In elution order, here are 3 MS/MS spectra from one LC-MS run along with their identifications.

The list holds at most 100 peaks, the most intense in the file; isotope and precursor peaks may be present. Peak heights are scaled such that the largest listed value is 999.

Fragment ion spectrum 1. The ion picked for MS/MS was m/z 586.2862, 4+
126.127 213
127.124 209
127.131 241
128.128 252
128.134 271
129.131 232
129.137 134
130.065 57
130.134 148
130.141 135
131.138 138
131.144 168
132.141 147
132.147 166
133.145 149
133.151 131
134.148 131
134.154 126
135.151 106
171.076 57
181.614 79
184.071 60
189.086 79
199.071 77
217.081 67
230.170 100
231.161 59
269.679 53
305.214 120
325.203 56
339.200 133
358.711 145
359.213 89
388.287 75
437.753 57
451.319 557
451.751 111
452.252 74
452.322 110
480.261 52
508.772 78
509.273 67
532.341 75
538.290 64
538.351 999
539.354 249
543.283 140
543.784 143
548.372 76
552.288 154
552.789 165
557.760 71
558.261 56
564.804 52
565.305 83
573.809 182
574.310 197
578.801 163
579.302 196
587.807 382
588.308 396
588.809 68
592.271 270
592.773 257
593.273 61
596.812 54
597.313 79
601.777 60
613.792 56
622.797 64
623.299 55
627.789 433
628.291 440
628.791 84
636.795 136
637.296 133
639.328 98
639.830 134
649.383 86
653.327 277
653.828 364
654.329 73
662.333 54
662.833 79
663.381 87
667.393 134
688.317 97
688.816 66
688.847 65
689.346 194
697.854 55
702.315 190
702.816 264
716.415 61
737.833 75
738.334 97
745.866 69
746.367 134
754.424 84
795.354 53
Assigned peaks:
451.319  y1 +K(+304.21)
538.351  y2 +S
269.679  y2^2+
667.393  y3 +E
754.424  y4 +S
231.161  b1^2+ +(+304.21)-R
557.760  b6^2+
636.795  b8^2+ +SA
702.315  b9^2+ +M
737.833  b10^2+ +A
649.383  y3-H2O
662.833  y11-H2O^2+
716.415  b3-H3PO4
358.711  b3-H3PO4^2+
451.751  b4-H3PO4^2+
480.261  b5-H3PO4^2+
508.772  b6-H3PO4^2+
552.288  b7-H3PO4^2+
592.271  b7-H2O^2+
627.789  b8-H2O^2+
653.327  b9-H3PO4^2+
688.847  b10-H3PO4^2+
745.866  b11-H3PO4^2+
189.086  internal SE-CO
199.071  internal SE-H2O
217.081  internal SE
305.214  whole tag
126.127  reporter ion
127.124  reporter ion
127.131  reporter ion
128.128  reporter ion
128.134  reporter ion
129.131  reporter ion
129.137  reporter ion
130.134  reporter ion
130.141  reporter ion
131.138  reporter ion
131.144  reporter ion
132.141  reporter ion
132.147  reporter ion
133.145  reporter ion
133.151  reporter ion
134.148  reporter ion
134.154  reporter ion
135.151  reporter ion
359.213  b3-H3PO4^2+ 13C
452.252  b4-H3PO4^2+ 13C
452.322  y1 13C
509.273  b6-H3PO4^2+ 13C
539.354  y2 13C
552.789  b7-H3PO4^2+ 13C
558.261  b6^2+ 13C
592.773  b7-H2O^2+ 13C
593.273  b7-H2O^2+ 13C2
628.291  b8-H2O^2+ 13C
628.791  b8-H2O^2+ 13C2
637.296  b8^2+ 13C
653.828  b9-H3PO4^2+ 13C
654.329  b9-H3PO4^2+ 13C2
702.816  b9^2+ 13C
738.334  b10^2+ 13C
Best hit: (+304.21)-RWS(+79.97)WGGSAMANSESK(+304.21)
Probability correct: 99%
Next best: n/a
Calculated monoisotopic mass: 2341.1172 Da; Share of listed intensity explained: 71%; Cleavages seen: 9 of 14; Order not shown by the fragments: W2-G6, S7-A8

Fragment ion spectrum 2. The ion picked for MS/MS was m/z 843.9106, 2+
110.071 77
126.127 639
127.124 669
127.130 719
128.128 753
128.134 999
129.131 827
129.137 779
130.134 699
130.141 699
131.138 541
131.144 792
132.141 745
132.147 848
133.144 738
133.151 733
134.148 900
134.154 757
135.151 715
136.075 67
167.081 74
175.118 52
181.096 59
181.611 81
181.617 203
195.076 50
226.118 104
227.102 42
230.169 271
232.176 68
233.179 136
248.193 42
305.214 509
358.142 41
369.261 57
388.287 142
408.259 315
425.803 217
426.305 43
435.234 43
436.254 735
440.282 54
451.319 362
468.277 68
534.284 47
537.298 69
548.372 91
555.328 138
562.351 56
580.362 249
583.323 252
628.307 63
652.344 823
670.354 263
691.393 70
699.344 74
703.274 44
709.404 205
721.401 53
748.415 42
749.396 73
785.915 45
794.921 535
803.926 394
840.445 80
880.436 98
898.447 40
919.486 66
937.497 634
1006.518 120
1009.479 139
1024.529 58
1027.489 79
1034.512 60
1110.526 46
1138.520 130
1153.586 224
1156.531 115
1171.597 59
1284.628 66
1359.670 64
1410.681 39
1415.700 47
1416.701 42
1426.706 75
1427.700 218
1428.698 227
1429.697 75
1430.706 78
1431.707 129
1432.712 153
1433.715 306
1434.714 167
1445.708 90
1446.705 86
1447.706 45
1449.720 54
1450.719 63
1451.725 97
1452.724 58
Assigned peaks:
451.319  y1 +K(+304.21)
580.362  y2 +E
709.404  y3 +E
840.445  y4 +M
937.497  y5 +P
436.254  b1 +(+304.21)-M
583.323  b2 +F
562.351  y2-H2O
691.393  y3-H2O
919.486  y5-H2O
1006.518  y6-H3PO4
1153.586  y7-H3PO4
652.344  b3-H3PO4
749.396  b4-H3PO4
880.436  b5-H3PO4
1009.479  b6-H3PO4
1138.520  b7-H3PO4
408.259  a1
555.328  a2
794.921  precursor-H3PO4^2+
358.142  internal PME
305.214  whole tag
126.127  reporter ion
127.124  reporter ion
127.130  reporter ion
128.128  reporter ion
128.134  reporter ion
129.131  reporter ion
129.137  reporter ion
130.134  reporter ion
130.141  reporter ion
131.138  reporter ion
131.144  reporter ion
132.141  reporter ion
132.147  reporter ion
133.144  reporter ion
133.151  reporter ion
134.148  reporter ion
134.154  reporter ion
135.151  reporter ion
Best hit: (+304.21)-MFS(+79.97)PMEEK(+304.21)
Probability correct: 99%
Next best: n/a
Calculated monoisotopic mass: 1685.8055 Da; Share of listed intensity explained: 77%; Cleavages seen: 7 of 7; Order not shown by the fragments: none

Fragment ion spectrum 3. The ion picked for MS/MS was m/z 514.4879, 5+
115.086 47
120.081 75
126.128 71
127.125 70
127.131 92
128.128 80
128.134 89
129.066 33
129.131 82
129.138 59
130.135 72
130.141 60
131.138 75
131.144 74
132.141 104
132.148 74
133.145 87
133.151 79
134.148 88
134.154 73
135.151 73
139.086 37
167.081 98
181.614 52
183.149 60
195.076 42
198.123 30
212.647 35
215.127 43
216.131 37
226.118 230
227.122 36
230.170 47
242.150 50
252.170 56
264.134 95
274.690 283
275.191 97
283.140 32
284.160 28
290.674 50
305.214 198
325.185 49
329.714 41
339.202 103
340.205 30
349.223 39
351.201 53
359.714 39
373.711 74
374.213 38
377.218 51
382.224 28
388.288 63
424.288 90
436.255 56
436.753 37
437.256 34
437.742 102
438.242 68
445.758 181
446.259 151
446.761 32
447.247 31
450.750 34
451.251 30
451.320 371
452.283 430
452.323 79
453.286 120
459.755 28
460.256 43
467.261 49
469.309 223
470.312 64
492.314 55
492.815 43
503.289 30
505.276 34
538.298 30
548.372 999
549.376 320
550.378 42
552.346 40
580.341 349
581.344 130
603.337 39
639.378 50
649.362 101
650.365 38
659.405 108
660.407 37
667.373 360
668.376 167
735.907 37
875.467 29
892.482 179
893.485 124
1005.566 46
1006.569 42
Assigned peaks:
451.320  y1 +K(+304.21)
548.372  y2 +P
274.690  y2^2+
492.314  y6^2+
452.283  b1 +(+304.21)-F
580.341  b2 +Q
667.373  b3 +S
892.482  b5 +PQ
1005.566  b6 +I
659.405  y3-NH3
649.362  b3-H2O
424.288  a1
552.346  a2
639.378  a3
198.123  internal PQ-CO
226.118  internal PQ
242.150  internal QI
339.202  internal PQI
436.255  internal PPLQ
467.261  internal PQIQ
538.298  internal PQIQA
120.081  immonium F
305.214  whole tag
126.128  reporter ion
127.125  reporter ion
127.131  reporter ion
128.128  reporter ion
128.134  reporter ion
129.131  reporter ion
129.138  reporter ion
130.135  reporter ion
130.141  reporter ion
131.138  reporter ion
131.144  reporter ion
132.141  reporter ion
132.148  reporter ion
133.145  reporter ion
133.151  reporter ion
134.148  reporter ion
134.154  reporter ion
135.151  reporter ion
227.122  internal PQ 13C
275.191  y2^2+ 13C
340.205  internal PQI 13C
437.256  internal PPLQ 13C
452.323  y1 13C
453.286  b1 13C
492.815  y6^2+ 13C
549.376  y2 13C
550.378  y2 13C2
581.344  b2 13C
650.365  b3-H2O 13C
660.407  y3-NH3 13C
668.376  b3 13C
893.485  b5 13C
1006.569  b6 13C
Best hit: (+304.21)-FQSPQIQATIS(+79.97)PPLQPK(+304.21)
Probability correct: 85%
Next best: (+304.21)-FQSPQIQAT(+79.97)ISPPLQPK(+304.21) (15%)
Calculated monoisotopic mass: 2567.4010 Da; Share of listed intensity explained: 74%; Cleavages seen: 8 of 16; Order not shown by the fragments: P4-Q5, Q7-S11, P12-Q15

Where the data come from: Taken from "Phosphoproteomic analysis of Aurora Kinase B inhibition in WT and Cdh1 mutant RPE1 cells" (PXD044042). The sample is from Homo sapiens. Urea lysis, reduction/alkylation, LysC/trypsin digestion, TMT16 labelling, pooling, Fe-NTA phosphopeptide enrichment, StageTip desalting; hrMS2 on Orbitrap Eclipse (flow-through fractionated by basic reverse phase for RTS-SPS-MS3). The peptides result from digestion with trypsin. Fragment spectra were generated by HCD and measured on Orbitrap Eclipse.